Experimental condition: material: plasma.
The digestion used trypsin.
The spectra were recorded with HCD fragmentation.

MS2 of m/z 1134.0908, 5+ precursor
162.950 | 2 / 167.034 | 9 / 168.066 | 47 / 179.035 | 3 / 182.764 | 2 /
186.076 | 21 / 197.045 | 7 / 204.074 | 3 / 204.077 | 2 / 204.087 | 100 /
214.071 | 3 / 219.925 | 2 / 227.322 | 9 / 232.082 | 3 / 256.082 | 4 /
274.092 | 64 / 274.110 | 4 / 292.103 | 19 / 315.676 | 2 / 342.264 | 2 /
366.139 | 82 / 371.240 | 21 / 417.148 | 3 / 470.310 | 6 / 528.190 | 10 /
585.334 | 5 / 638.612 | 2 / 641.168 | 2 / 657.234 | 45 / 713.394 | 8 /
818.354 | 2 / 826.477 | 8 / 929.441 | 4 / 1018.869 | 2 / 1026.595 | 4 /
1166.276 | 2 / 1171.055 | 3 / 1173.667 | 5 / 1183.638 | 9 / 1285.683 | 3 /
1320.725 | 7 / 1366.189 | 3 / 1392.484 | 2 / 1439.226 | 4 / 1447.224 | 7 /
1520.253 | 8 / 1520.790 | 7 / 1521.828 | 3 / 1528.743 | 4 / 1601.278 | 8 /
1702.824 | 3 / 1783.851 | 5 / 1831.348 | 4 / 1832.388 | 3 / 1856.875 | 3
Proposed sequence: VSNQTLSLFFTVLQDVPVR, glycosylated (about 3502 Da of glycan, composition uncertain), taking the precursor as the M+1 isotope peak
Confidence in the match: very likely
Observed mass: 5665.418 Da
Peak identities: [(204.087, "oxonium HexNAc"), (366.139, "oxonium HexHexNAc"), (274.092, "oxonium NeuAc-H2O"), (168.066, "oxonium HexNAc-2H2O"), (657.234, "oxonium HexHexNAcNeuAc"), (371.240, "y3"), (186.076, "oxonium HexNAc-H2O"), (292.103, "oxonium NeuAc"), (528.190, "oxonium Hex2HexNAc"), (1183.638, "Y1 2+"), (713.394, "y6"), (826.477, "y7"), (1320.725, "y11"), (1447.224, "Y4 2+"), (470.310, "y4"), (585.334, "y5"), (1173.667, "y10"), (1026.595, "y9"), (1366.189, "Y3 2+")]